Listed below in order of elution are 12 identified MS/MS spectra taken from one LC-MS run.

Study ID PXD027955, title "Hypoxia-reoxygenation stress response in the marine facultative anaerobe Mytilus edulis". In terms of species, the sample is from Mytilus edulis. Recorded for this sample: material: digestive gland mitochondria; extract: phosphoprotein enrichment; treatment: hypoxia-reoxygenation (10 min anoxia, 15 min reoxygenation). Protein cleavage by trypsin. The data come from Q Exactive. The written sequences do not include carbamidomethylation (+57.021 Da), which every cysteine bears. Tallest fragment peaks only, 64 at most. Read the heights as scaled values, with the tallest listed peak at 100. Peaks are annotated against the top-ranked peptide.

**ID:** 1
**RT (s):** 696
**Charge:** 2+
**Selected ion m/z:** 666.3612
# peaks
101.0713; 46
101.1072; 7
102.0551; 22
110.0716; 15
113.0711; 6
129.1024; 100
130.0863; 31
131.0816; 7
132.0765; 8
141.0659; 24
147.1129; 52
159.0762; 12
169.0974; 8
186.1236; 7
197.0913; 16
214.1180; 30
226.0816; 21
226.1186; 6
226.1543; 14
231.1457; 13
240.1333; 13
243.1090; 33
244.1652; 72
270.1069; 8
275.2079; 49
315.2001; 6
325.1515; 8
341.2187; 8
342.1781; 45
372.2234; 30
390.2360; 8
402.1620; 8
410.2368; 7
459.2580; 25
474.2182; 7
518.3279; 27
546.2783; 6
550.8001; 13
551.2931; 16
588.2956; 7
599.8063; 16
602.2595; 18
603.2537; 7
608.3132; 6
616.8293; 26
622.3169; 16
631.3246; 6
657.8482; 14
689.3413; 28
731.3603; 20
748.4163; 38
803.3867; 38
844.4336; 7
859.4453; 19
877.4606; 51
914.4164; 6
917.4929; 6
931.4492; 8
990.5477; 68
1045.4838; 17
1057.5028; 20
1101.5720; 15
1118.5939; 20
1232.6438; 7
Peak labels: 147.1129 [y1], 275.2079 [y2], 390.2360 [y3], 518.3279 [y4], 748.4163 [y6], 877.4606 [y7], 990.5477 [y8], 1118.5939 [y9], 1232.6438 [y10], 616.8293 [y10²⁺], 214.1180 [b2], 342.1781 [b3], 1057.5028 [b9], 129.1024 [y1-H2O], 130.0863 [y1-NH3], 372.2234 [y3-H2O], 859.4453 [y7-H2O], 1101.5720 [y9-NH3], 550.8001 [y9-H2O²⁺], 551.2931 [y9-NH3²⁺], 608.3132 [y10-NH3²⁺], 197.0913 [b2-NH3], 325.1515 [b3-NH3], 186.1236 [a2], 657.8482 [prec-NH3²⁺], 243.1090 [int. NQ], 474.2182 [int. TEKD], 101.0713 [Q immonium], 101.1072 [K immonium], 102.0551 [E immonium]
Sequences that fit:
  VNQLETEKDKK: near certain
Chemical formula: C56H98N16O21
Monoisotopic mass: 1330.7092 Da
Share of listed intensity explained: 63%
Organism: Mytilus edulis
Residues the ladder does not order: T6-E7

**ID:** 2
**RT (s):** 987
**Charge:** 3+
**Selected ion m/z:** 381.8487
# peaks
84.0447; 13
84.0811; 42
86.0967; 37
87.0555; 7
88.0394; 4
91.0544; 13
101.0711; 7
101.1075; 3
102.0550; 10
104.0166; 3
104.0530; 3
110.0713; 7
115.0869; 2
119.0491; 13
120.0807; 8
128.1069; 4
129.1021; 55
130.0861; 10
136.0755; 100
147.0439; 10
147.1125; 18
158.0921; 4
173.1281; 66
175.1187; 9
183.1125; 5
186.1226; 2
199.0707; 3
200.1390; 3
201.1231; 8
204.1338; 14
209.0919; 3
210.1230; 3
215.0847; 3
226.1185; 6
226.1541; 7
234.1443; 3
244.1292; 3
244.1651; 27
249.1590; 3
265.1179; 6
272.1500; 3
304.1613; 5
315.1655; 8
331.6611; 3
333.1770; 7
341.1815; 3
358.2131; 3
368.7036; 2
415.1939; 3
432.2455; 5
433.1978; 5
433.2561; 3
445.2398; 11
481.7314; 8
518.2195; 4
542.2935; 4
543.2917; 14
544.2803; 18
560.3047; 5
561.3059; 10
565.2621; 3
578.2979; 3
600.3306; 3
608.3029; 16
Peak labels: 147.1125 [y1], 244.1651 [y2], 445.2398 [y4], 608.3029 [y5], 368.7036 [y6²⁺], 129.1021 [y1-H2O], 130.0861 [y1-NH3], 226.1541 [y2-H2O], 341.1815 [y3-NH3], 481.7314 [y8-H2O²⁺], 518.2195 [b4-H2O], 265.1179 [a2], 84.0447 [E-H2O immonium], 84.0811 [K-NH3 immonium], 87.0555 [N immonium], 88.0394 [D immonium], 101.1075 [K immonium], 102.0550 [E immonium], 136.0755 [Y immonium]
Sequences that fit:
  YEDKYSNPK: near certain
Chemical formula: C51H74N12O18
Monoisotopic mass: 1142.5244 Da
Share of listed intensity explained: 50%
Organism: Mytilus edulis
Residues the ladder does not order: Y1-D3, S6-N7

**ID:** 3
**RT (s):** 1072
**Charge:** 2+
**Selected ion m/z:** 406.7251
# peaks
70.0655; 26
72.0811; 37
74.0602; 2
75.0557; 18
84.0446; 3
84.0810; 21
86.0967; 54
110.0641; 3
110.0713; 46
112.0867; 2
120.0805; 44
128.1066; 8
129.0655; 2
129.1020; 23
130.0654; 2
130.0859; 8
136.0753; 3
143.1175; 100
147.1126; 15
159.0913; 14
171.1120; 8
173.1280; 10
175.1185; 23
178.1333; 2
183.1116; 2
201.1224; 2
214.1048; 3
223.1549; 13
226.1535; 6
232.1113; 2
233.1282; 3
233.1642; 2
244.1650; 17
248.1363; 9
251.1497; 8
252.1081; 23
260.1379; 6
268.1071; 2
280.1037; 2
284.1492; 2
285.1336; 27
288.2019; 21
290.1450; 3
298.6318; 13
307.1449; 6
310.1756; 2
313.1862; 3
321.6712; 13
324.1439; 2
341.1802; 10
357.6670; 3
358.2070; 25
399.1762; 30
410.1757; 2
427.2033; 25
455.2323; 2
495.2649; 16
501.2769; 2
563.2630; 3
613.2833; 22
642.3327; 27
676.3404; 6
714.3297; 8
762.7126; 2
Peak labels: 147.1126 [y1], 244.1650 [y2], 358.2070 [y3], 495.2649 [y4], 248.1363 [y4²⁺], 642.3327 [y5], 321.6712 [y5²⁺], 171.1120 [b2], 129.1020 [y1-H2O], 130.0859 [y1-NH3], 226.1535 [y2-H2O], 341.1802 [y3-NH3], 143.1175 [a2], 252.1081 [int. HN], 285.1336 [int. FH], 399.1762 [int. FHN], 70.0655 [P immonium], 84.0810 [K-NH3 immonium], 86.0967 [L/I immonium], 110.0713 [H immonium], 120.0805 [F immonium]
Sequences that fit:
  GIFHNPK: near certain
Chemical formula: C38H57N11O9
Monoisotopic mass: 811.4341 Da
Share of listed intensity explained: 64%
Residues the ladder does not order: G1-I2

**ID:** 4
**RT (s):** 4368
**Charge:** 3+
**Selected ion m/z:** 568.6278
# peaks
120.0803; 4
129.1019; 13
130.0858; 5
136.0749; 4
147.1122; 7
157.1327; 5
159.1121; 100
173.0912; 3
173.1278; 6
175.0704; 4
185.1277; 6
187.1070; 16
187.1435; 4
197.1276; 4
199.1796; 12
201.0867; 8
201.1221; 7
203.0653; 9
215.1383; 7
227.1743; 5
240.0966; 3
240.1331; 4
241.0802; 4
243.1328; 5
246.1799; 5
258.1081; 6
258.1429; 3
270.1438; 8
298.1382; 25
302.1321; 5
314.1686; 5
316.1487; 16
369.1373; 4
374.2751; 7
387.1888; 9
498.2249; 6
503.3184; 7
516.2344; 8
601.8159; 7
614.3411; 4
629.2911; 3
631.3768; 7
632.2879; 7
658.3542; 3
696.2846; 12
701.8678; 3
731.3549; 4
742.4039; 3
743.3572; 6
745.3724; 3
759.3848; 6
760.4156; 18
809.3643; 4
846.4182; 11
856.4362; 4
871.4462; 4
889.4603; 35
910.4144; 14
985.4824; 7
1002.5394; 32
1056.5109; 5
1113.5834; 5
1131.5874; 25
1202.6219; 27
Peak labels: 147.1122 [y1], 246.1799 [y2], 374.2751 [y3], 503.3184 [y4], 631.3768 [y5], 760.4156 [y6], 889.4603 [y7], 1002.5394 [y8], 1131.5874 [y9], 1202.6219 [y10], 601.8159 [y10²⁺], 658.3542 [y11²⁺], 701.8678 [y12²⁺], 759.3848 [y13²⁺], 187.1070 [b2], 302.1321 [b3], 129.1019 [y1-H2O], 130.0858 [y1-NH3], 614.3411 [y5-NH3], 742.4039 [y6-H2O], 871.4462 [y7-H2O], 1113.5834 [y9-H2O], 159.1121 [a2], 157.1327 [int. LA-CO], 173.0912 [int. AE-CO], 173.1278 [int. SL-CO], 175.0704 [int. DS-CO], 185.1277 [int. LA], 201.0867 [int. AE], 201.1221 [int. SL], 203.0653 [int. DS], 215.1383 [int. EI-CO], 240.0966 [int. EQ-H2O], 240.1331 [int. EK-H2O], 243.1328 [int. EI], 258.1081 [int. EQ], 258.1429 [int. EK], 298.1382 [int. DSL-H2O], 314.1686 [int. LAE], 316.1487 [int. DSL], 387.1888 [int. DSLA]
Sequences that fit:
  SVDSLAEIEEQEKVK: near certain
Chemical formula: C72H122N18O29
Monoisotopic mass: 1702.8625 Da
Share of listed intensity explained: 77%
Residues the ladder does not order: S1-V2

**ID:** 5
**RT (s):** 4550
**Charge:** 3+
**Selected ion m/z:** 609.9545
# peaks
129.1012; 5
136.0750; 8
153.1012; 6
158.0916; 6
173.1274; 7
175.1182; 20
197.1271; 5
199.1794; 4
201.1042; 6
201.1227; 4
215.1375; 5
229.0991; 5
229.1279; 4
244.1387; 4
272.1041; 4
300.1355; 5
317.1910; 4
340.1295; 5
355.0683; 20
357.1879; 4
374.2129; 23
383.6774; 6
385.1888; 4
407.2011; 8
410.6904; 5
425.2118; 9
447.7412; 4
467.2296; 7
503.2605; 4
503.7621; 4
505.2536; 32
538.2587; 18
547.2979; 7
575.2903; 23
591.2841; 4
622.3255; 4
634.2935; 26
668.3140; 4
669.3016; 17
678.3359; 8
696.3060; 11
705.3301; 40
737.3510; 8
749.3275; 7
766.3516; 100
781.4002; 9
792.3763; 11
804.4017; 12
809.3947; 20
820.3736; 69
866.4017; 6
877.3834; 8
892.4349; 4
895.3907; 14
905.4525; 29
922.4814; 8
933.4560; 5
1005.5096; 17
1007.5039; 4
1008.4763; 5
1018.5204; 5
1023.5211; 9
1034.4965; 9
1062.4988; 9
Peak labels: 175.1182 [y1], 538.2587 [y4], 669.3016 [y5], 766.3516 [y6], 383.6774 [y6²⁺], 895.3907 [y7], 1008.4763 [y8], 244.1387 [b2], 407.2011 [b3], 575.2903 [b5], 820.3736 [b7], 410.6904 [b7²⁺], 933.4560 [b8], 1062.4988 [b9], 158.0916 [y1-NH3], 749.3275 [y6-NH3], 877.3834 [y7-H2O], 547.2979 [a5], 792.3763 [a7], 1034.4965 [a9], 201.1042 [int. PM-CO], 229.0991 [int. PM], 300.1355 [int. PAM], 136.0750 [Y immonium]
Sequences that fit:
  SRYPAMNIEPMAYER: near certain
Chemical formula: C79H122N22O24S2
Monoisotopic mass: 1826.8444 Da
Share of listed intensity explained: 49%
Organism: Mytilus edulis
Residues the ladder does not order: S1-R2, P4-A5, M6-N7, A12-E14

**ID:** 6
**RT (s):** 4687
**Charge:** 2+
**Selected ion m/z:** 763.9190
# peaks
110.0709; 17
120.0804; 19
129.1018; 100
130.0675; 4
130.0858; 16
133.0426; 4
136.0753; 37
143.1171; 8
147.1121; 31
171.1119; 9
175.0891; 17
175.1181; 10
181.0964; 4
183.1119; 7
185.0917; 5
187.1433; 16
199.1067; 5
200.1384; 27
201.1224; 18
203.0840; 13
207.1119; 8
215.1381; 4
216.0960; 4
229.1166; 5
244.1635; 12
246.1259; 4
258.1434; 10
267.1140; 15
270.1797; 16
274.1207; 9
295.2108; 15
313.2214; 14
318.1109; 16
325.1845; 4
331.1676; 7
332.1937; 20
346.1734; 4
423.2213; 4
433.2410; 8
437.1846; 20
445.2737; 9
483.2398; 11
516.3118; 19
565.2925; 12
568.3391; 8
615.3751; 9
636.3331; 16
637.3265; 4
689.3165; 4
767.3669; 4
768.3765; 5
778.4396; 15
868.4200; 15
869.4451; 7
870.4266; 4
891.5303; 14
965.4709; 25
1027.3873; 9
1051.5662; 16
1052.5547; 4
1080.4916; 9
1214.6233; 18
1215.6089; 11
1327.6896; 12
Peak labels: 147.1121 [y1], 332.1937 [y3], 445.2737 [y4], 516.3118 [y5], 615.3751 [y6], 778.4396 [y7], 891.5303 [y8], 1051.5662 [y9], 1214.6233 [y10], 1327.6896 [y11], 200.1384 [b2], 313.2214 [b3], 129.1018 [y1-H2O], 130.0858 [y1-NH3], 258.1434 [y2-NH3], 183.1119 [b2-NH3], 295.2108 [b3-H2O], 437.1846 [int. LYC], 133.0426 [C(cam) immonium], 136.0753 [Y immonium]
Sequences that fit:
  AKLYCIYVAIGQK: near certain
Chemical formula: C71H115N17O18S
Monoisotopic mass: 1525.8327 Da
Share of listed intensity explained: 50%
Residues the ladder does not order: A1-K2, G11-Q12

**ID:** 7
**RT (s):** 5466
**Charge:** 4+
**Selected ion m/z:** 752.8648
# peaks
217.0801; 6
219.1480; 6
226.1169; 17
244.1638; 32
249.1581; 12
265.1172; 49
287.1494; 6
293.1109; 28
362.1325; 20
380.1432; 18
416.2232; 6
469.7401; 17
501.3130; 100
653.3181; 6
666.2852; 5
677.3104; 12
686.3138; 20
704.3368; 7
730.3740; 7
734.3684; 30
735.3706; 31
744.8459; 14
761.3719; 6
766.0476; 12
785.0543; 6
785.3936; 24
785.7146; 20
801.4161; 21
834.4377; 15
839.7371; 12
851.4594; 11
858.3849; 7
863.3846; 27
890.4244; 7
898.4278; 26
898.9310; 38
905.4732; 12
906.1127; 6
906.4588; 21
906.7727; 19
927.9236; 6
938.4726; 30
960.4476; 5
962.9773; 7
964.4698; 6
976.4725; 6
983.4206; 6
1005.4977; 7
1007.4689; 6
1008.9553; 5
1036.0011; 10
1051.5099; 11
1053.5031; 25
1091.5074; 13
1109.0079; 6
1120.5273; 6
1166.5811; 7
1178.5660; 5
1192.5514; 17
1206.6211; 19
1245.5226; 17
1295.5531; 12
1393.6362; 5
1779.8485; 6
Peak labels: 501.3130 [y4], 730.3740 [y6], 801.4161 [y7], 938.4726 [y8], 469.7401 [y8²⁺], 1053.5031 [y9], 1166.5811 [y10], 898.4278 [y15²⁺], 766.0476 [y19³⁺], 785.0543 [y20³⁺], 906.1127 [y23³⁺], 293.1109 [b2], 380.1432 [b3], 761.3719 [y13-NH3²⁺], 1091.5074 [y18-NH3²⁺], 362.1325 [b3-H2O], 265.1172 [a2], 898.9310 [y15²⁺ 13C]
Sequences that fit:
  YESLYGPQFKPCQMLLDHANDPTKR: very likely
Chemical formula: C133H202N36O40S2
Monoisotopic mass: 3007.4320 Da
Share of listed intensity explained: 44%
Organism: Mytilus edulis
Residues the ladder does not order: Y1-E2, L4-Y5, P7-K10, P11-L15, N20-D21, P22-R25

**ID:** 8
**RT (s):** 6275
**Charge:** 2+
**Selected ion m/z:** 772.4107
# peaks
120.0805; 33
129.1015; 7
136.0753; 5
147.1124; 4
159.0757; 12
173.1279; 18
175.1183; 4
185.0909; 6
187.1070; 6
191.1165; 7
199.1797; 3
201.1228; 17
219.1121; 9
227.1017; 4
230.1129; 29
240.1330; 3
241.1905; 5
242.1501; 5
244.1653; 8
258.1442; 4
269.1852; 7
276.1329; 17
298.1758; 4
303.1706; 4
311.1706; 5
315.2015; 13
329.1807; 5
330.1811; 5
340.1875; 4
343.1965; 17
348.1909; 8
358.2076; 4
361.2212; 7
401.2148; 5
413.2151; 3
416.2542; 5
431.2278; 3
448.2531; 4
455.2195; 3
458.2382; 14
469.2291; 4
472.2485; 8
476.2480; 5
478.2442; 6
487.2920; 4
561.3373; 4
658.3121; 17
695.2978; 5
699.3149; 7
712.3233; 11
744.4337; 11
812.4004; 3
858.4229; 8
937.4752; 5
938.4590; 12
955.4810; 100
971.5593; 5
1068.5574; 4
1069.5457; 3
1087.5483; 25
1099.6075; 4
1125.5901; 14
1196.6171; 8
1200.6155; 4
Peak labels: 147.1124 [y1], 244.1653 [y2], 358.2076 [y3], 472.2485 [y4], 658.3121 [y6], 858.4229 [y8], 955.4810 [y9], 478.2442 [y9²⁺], 1068.5574 [y10], 1125.5901 [y11], 1196.6171 [y12], 201.1228 [b2], 348.1909 [b3], 476.2480 [b5], 129.1015 [y1-H2O], 455.2195 [y4-NH3], 937.4752 [y9-H2O], 938.4590 [y9-NH3], 330.1811 [b3-H2O], 401.2148 [b4-H2O], 458.2382 [b5-H2O], 173.1279 [a2], 448.2531 [a5], 185.0909 [int. PS], 191.1165 [int. FA-CO], 219.1121 [int. FA], 240.1330 [int. SIG-H2O], 242.1501 [int. AGL], 258.1442 [int. SIG], 276.1329 [int. FAG], 298.1758 [int. LPS], 120.0805 [F immonium]
Sequences that fit:
  SLFAGLPSIGENNPK: near certain
Chemical formula: C69H110N18O22
Monoisotopic mass: 1542.8042 Da
Share of listed intensity explained: 62%
Residues the ladder does not order: S1-L2, S8-I9, G10-E11

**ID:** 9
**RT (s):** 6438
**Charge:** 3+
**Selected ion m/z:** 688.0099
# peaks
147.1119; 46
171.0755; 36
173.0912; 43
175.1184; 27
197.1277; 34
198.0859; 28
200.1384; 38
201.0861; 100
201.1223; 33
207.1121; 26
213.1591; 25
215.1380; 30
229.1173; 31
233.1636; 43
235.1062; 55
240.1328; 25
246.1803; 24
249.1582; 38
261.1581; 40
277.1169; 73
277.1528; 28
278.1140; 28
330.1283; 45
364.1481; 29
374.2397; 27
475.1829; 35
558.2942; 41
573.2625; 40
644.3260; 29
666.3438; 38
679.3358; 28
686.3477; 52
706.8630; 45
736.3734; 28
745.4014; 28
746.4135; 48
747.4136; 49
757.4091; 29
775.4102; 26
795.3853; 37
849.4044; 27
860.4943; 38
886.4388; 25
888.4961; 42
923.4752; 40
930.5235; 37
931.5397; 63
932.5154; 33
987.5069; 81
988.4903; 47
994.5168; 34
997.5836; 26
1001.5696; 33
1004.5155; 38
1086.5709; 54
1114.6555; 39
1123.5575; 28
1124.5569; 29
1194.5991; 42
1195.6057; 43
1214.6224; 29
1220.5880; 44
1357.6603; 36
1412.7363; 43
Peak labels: 175.1184 [y1], 644.3260 [y5], 757.4091 [y6], 886.4388 [y7], 987.5069 [y8], 1086.5709 [y9], 1214.6224 [y10], 1412.7363 [y12], 706.8630 [y12²⁺], 171.0755 [b2-H2O]
Sequences that fit:
  TSANYLPTQVTELFHQGR: very likely
Chemical formula: C91H140N26O29
Monoisotopic mass: 2061.0280 Da
Share of listed intensity explained: 16%
Residues the ladder does not order: T1-L6, P7-T8, F14-G17

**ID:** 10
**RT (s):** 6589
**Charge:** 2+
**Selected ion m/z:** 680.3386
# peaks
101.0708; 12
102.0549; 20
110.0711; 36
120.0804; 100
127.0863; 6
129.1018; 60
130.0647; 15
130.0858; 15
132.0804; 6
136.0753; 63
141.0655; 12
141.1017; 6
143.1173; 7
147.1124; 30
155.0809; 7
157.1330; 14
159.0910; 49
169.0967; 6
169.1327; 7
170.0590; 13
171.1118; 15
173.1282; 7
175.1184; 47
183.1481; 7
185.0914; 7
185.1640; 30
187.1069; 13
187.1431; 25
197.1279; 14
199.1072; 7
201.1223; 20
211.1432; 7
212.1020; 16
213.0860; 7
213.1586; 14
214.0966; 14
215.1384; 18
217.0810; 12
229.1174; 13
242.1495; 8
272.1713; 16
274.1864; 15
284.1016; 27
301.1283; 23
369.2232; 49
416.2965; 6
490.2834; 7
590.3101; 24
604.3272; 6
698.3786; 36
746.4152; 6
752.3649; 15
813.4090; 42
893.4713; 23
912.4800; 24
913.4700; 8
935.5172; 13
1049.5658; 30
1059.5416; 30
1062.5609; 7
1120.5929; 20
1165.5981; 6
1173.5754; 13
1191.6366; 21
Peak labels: 175.1184 [y1], 272.1713 [y2], 369.2232 [y3], 698.3786 [y6], 813.4090 [y7], 912.4800 [y8], 1059.5416 [y9], 1173.5754 [y10], 301.1283 [b2], 284.1016 [b2-NH3], 102.0549 [E immonium], 120.0804 [F immonium], 159.0910 [W immonium]
Sequences that fit:
  WNFVDSIEPPR: near certain
Chemical formula: C63H90N16O18
Monoisotopic mass: 1358.6619 Da
Share of listed intensity explained: 38%
Organism: Mytilus edulis
Residues the ladder does not order: S6-E8
Probably mixed in: ANDTEFGLAAGVFTNDLKR (3+), giving 416.2965 [y3], 746.4152 [y6], 1049.5658 [y9], 1191.6366 [y11]

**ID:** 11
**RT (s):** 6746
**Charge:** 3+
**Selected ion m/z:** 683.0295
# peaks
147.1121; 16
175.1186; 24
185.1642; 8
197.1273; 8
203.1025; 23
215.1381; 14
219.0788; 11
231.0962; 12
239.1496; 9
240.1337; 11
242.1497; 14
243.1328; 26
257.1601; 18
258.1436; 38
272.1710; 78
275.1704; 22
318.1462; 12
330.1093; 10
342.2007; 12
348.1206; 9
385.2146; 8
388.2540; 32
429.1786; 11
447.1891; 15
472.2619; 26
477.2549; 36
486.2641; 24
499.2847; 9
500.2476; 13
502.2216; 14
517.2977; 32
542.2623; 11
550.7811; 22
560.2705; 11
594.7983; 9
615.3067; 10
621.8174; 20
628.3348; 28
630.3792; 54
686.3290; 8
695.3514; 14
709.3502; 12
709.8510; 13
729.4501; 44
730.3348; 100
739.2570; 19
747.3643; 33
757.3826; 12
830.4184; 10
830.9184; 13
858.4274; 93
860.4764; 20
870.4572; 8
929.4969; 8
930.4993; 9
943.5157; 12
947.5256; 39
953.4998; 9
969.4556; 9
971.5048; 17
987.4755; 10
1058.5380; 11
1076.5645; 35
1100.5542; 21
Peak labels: 147.1121 [y1], 275.1704 [y2], 388.2540 [y3], 517.2977 [y4], 630.3792 [y5], 729.4501 [y6], 947.5256 [y8], 1076.5645 [y9], 231.0962 [b2], 502.2216 [b4], 615.3067 [b5], 730.3348 [b6], 858.4274 [b7], 971.5048 [b8], 486.2641 [b8²⁺], 1100.5542 [b9], 550.7811 [b9²⁺], 709.3502 [b12²⁺], 830.4184 [b14²⁺], 257.1601 [y2-H2O], 258.1436 [y2-NH3], 499.2847 [y4-H2O], 930.4993 [y8-NH3], 953.4998 [b8-H2O], 477.2549 [b8-H2O²⁺], 542.2623 [b9-NH3²⁺], 757.3826 [b13-NH3²⁺], 203.1025 [a2], 943.5157 [a8], 215.1381 [int. IE-CO], 219.0788 [int. SM], 242.1497 [int. LQ], 243.1328 [int. IE], 318.1462 [int. SMV], 330.1093 [int. ESM-H2O], 342.2007 [int. VIE], 348.1206 [int. ESM], 447.1891 [int. ESMV], 500.2476 [int. DRLD], 709.8510 [b12²⁺ 13C], 830.9184 [b14²⁺ 13C]
Sequences that fit:
  TEDRLDKIESMVIELQK: near certain
Chemical formula: C87H151N23O31S
Monoisotopic mass: 2046.0667 Da
Share of listed intensity explained: 71%
Organism: Mytilus edulis
Residues the ladder does not order: T1-E2, D3-R4, S10-M11

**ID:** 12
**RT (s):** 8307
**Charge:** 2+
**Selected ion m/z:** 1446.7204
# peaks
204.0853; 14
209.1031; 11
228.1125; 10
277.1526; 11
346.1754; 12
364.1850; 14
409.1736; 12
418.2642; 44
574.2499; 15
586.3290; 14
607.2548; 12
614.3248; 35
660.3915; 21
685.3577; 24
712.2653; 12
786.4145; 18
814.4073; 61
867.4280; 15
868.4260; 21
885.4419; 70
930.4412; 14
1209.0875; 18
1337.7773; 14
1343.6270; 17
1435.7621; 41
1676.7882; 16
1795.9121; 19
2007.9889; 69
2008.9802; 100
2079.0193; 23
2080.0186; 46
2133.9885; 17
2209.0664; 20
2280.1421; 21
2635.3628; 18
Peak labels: 418.2642 [y4], 660.3915 [y6], 1795.9121 [y16], 2007.9889 [y18], 2079.0193 [y19], 277.1526 [b2], 364.1850 [b3], 614.3248 [b5], 685.3577 [b6], 814.4073 [b7], 885.4419 [b8], 2133.9885 [b19], 346.1754 [b3-H2O], 867.4280 [b8-H2O], 586.3290 [a5], 786.4145 [a7], 209.1031 [int. HA], 574.2499 [int. PDFVD], 2008.9802 [y18 13C], 2080.0186 [y19 13C]
Sequences that fit:
  YLSIHAEAPDFVDMSVTQEVLETGIK: very likely
Chemical formula: C129H202N30O43S
Monoisotopic mass: 2891.4263 Da
Share of listed intensity explained: 71%
Organism: Mytilus edulis
Residues the ladder does not order: Y1-L2, I4-H5, P9-D10, F11-E19, L21-E22, T23-K26